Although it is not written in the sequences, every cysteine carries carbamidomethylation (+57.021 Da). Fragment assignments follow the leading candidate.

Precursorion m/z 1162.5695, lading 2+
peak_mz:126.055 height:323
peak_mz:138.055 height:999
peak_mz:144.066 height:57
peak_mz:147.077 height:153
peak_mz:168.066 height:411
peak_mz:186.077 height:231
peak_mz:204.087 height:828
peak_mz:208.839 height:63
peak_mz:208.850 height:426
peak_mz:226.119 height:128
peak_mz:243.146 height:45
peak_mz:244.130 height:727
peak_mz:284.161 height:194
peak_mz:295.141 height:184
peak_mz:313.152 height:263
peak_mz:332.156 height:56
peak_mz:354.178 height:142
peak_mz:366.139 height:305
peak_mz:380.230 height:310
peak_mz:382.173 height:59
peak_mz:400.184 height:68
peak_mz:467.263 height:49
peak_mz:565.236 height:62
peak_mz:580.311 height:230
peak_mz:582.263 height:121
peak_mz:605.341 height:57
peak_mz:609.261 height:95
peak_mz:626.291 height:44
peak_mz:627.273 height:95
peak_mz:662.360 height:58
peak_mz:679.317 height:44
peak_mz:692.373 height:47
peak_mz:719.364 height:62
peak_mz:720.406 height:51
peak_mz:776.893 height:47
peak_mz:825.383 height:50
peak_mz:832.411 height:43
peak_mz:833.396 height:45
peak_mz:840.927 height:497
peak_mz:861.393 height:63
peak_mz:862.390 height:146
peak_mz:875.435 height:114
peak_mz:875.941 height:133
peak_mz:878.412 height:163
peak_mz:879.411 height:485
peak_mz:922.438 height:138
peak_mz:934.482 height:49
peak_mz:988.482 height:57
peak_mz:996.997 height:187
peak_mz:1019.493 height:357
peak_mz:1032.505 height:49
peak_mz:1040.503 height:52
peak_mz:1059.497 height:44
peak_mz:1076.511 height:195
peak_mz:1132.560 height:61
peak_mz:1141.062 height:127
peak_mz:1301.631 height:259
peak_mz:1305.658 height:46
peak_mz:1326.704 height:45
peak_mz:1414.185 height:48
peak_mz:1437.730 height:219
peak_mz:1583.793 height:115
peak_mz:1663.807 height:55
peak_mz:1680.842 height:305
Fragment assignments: 147.077: y1 +Q, 244.130: y2 +P, 825.383: y8, 922.438: y9 +P, 1019.493: y10 +P, 1076.511: y11 +G, 1301.631: y13 +PQ, 1583.793: y16 +PGK, 1680.842: y17 +P, 840.927: y17^2, 996.997: y20^2 +PQS, 1040.503: y21^2 +S, 332.156: b3 +SR(+0.98)S, 1305.658: b13, 226.119: y2-18, 354.178: y3-18, 1663.807: y17-17, 832.411: y17-17^2, 875.435: y18-18^2, 988.482: y20-17^2, 626.291: b6-18, 627.273: b6-17, 1032.505: b21-17^2, 295.141: internal SPQ-18, 313.152: internal SPQ, 380.230: internal PPGK, 400.184: internal SPQS, 582.263: internal PQGGNQ, 605.341: internal PPGKPQ, 875.941: y18-18^2 isotope
Candidate sequences:
1) SR(+0.98)SPQSPPGKPQGPPPQGGNQPQ 0.95
Modified residues: citrullination on R2
Theoretical neutral mass: 2323.1305 Da
Bonds covered: 11 of 22
Taxon: Homo sapiens
Observed mass: 2323.124 Da
Residues the ladder does not order: S1-R2, P4-S6, P8-K10, P11-Q12, P16-Q21

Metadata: organism=Homo sapiens. The sample: material: stimulated saliva; extract: LysC and trypsin digest; method: nano-LC C18 reversed phase, Q Exactive HF, top12 DDA HCD. Peptide fragmentation: HCD.